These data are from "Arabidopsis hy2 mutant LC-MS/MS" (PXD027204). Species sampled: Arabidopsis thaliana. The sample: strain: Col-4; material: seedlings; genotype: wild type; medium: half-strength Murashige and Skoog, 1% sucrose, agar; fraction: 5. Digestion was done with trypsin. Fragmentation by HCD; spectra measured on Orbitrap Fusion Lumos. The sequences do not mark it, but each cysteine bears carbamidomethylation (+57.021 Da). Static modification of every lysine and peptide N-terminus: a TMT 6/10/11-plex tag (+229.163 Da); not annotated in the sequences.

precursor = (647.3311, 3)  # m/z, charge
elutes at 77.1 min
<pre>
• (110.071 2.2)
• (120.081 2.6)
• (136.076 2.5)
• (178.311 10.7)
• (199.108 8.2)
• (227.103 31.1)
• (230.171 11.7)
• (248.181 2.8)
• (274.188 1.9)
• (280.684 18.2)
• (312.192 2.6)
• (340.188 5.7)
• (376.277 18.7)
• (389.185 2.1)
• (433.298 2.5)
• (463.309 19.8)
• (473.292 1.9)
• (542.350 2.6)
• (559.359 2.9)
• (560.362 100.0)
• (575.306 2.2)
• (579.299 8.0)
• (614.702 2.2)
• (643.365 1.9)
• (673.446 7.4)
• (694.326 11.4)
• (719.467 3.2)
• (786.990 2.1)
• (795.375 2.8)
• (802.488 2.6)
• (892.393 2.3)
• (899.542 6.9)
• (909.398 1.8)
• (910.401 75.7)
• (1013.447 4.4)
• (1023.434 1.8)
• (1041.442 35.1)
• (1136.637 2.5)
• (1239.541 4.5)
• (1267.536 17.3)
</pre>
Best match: SFDDTDMPEIPSK (confidence 99%)
PTMs: only the fixed ones | Monoisotopic mass: 1938.9650 Da | Cleavages seen: 10 of 12
Marked peaks: imm F 120.081 | int. PE-CO 199.108 | int. PE 227.103 | whole tag 230.171 | y3++ 280.684 | int. PEI 340.188 | y1 376.277 | y2 463.309 | y3-H2O 542.350 | y3 560.362 | b3 579.299 | y4 673.446 | b4 694.326 | b5 795.375 | y5 802.488 | b6-H2O 892.393 | y6 899.542 | b6 910.401 | a7 1013.447 | b7-H2O 1023.434 | b7 1041.442 | a9 1239.541 | b9 1267.536